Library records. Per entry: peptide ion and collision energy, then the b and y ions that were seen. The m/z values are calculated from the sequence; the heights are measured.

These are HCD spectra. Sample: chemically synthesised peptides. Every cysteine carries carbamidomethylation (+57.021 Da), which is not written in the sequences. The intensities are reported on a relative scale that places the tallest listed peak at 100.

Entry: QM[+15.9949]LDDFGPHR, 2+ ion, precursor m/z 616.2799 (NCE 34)
"175.119","100" <y1>
"276.101","6" <b2>
"312.178","4" <y2>
"409.231","15" <y3>
"466.252","41" <y4>
"613.320","69" <y5>
"728.347","41" <y6>
"843.374","36" <y7>
"956.458","61" <y8>

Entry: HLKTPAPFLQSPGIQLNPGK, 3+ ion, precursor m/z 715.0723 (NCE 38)
"147.113","17" <y1>
"204.134","24" <y2>
"251.150","58" <b2>
"289.176","3" <b5^2>
"301.187","100" <y3>
"324.695","4" <b6^2>
"373.221","18" <b7^2>
"379.245","7" <b3>
"415.230","35" <y4>
"446.756","18" <b8^2>
"462.269","20" <y9^2>
"480.293","14" <b4>
"503.298","8" <b9^2>
"505.785","3" <y10^2>
"528.314","18" <y5>
"567.327","5" <b10^2>
"577.346","5" <b5>
"648.383","24" <b6>
"656.373","15" <y6>
"769.457","6" <y7>
"826.478","14" <y8>
"892.504","7" <b8>
"923.531","45" <y9>
"1005.588","4" <b9>
"1010.563","18" <y10>
"1138.621","3" <y11>
"1220.679","4" <b11>

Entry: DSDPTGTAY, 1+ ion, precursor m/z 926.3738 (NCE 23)
"253.118","1" <y2>
"318.093","2" <b3>
"354.166","1" <y3>
"411.187","3" <y4>
"415.146","3" <b4>
"516.194","11" <b5>
"573.215","12" <b6>
"609.288","67" <y6>
"674.263","83" <b7>
"724.315","11" <y7>
"745.300","100" <b8>
"811.347","1" <y8>

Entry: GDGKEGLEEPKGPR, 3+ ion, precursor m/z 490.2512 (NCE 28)
"173.056","14" <b2>
"175.119","12" <y1>
"277.674","100" <y5^2>
"329.193","24" <y3>
"342.195","8" <y6^2>
"406.717","5" <y7^2>
"457.288","9" <y4>
"463.259","7" <y8^2>
"487.215","6" <b5>
"491.769","50" <y9^2>
"554.341","43" <y5>
"556.291","89" <y10^2>
"570.780","37" <b11^2>
"620.338","7" <y11^2>
"648.849","36" <y12^2>
"657.320","8" <b7>
"683.383","10" <y6>
"786.363","20" <b8>
"812.426","6" <y7>
"915.405","22" <b9>

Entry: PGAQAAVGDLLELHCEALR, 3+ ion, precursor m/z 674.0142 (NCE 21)
"155.081","17" <b2>
"175.119","13" <y1>
"226.119","28" <b3>
"354.177","43" <b4>
"359.240","6" <y3>
"393.190","23" <y6^2>
"425.214","38" <b5>
"449.732","26" <y7^2>
"496.251","29" <b6>
"514.253","18" <y8^2>
"570.795","8" <y9^2>
"595.320","35" <b7>
"627.337","69" <y10^2>
"648.313","34" <y5>
"686.865","34" <b14^2>
"713.361","76" <y12^2>
"762.896","55" <y13^2>
"766.880","8" <b15^2>
"767.368","35" <b9>
"785.372","39" <y6>
"798.414","100" <y14^2>
"833.933","77" <y15^2>
"880.452","29" <b10>
"897.962","39" <y16^2>
"898.456","44" <y7>
"933.481","28" <y17^2>
"961.991","37" <y18^2>
"1027.499","15" <y8>
"1122.579","20" <b12>

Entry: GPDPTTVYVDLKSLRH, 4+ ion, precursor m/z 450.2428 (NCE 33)
"155.081","10" <b2>
"156.077","36" <y1>
"256.651","1" <y4^2>
"270.108","39" <b3>
"312.178","7" <y2>
"320.698","14" <y5^2>
"367.161","6" <b4>
"377.240","39" <y6^2>
"377.549","3" <y9^3>
"425.262","8" <y3>
"434.754","49" <y7^2>
"444.254","1" <y11^3>
"468.209","10" <b5>
"484.288","51" <y8^2>
"510.288","1" <y13^3>
"512.294","62" <y4>
"565.819","100" <y9^2>
"569.257","30" <b6>
"615.354","16" <y10^2>
"640.389","34" <y5>
"665.878","5" <y11^2>
"668.325","6" <b7>
"716.401","1" <y12^2>
"753.473","17" <y6>
"868.500","33" <y7>
"967.568","6" <y8>
"1130.632","3" <y9>

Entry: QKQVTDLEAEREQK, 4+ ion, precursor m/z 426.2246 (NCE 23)
"147.113","4" <y1>
"193.113","1" <b3^2>
"242.648","2" <b4^2>
"257.161","4" <b2>
"275.171","5" <y2>
"280.661","1" <y4^2>
"293.171","5" <b5^2>
"334.845","4" <y8^3>
"345.182","1" <y5^2>
"350.685","4" <b6^2>
"373.188","2" <y9^3>
"380.701","15" <y6^2>
"385.219","5" <b3>
"406.870","9" <y10^3>
"439.893","1" <y11^3>
"445.222","37" <y7^2>
"471.748","1" <b8^2>
"476.576","2" <b12^3>
"482.579","1" <y12^3>
"484.288","3" <b4>
"501.764","40" <y8^2>
"507.267","1" <b9^2>
"525.278","7" <y13^3>
"559.278","100" <y9^2>
"585.336","1" <b5>
"609.802","37" <y10^2>
"659.336","4" <y11^2>
"689.358","1" <y5>
"700.362","2" <b6>
"714.360","1" <b12^2>
"723.365","4" <y12^2>
"760.395","3" <y6>
"889.437","2" <y7>

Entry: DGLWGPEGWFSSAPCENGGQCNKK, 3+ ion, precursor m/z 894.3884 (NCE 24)
"147.113","5" <y1>
"286.140","28" <b3>
"472.219","17" <b4>
"529.241","17" <b5>
"646.280","14" <y11^2>
"681.798","5" <y12^2>
"725.314","6" <y13^2>
"768.830","9" <y14^2>
"905.426","5" <y8>
"935.404","10" <y16^2>
"963.915","18" <y17^2>
"1028.436","5" <y18^2>
"1076.962","63" <y19^2>
"1105.473","100" <y20^2>
"1145.505","4" <b10>
"1198.513","26" <y21^2>
"1291.552","12" <y11>

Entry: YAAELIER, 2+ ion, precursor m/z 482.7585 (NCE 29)
"175.119","7" <y1>
"235.108","40" <b2>
"304.162","5" <y2>
"306.145","7" <b3>
"365.708","3" <y6^2>
"417.246","12" <y3>
"435.187","2" <b4>
"530.330","27" <y4>
"548.271","1" <b5>
"659.372","24" <y5>
"730.409","100" <y6>
"801.446","42" <y7>